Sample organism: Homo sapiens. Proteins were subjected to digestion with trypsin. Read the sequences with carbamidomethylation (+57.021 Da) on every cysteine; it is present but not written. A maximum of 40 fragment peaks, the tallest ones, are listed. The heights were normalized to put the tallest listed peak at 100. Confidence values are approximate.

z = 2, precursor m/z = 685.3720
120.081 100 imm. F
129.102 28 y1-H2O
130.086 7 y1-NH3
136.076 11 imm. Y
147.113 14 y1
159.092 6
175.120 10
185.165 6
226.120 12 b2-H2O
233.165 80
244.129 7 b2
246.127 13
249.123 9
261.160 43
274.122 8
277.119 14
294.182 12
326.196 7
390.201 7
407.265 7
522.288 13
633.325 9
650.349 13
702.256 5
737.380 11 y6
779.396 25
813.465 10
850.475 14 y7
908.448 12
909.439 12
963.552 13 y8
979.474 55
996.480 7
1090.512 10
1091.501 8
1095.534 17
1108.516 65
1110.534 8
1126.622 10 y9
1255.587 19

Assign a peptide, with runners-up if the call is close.
1. DKYLLFNLSEK - near certain
Probably mixed in: LFEAEEQDLFK (2+), giving 261.160 b2, 294.182 y2, 390.201 b3, 407.265 y3, 650.349 y5, 779.396 y6, 979.474 y8, 1108.516 y9, 1255.587 y10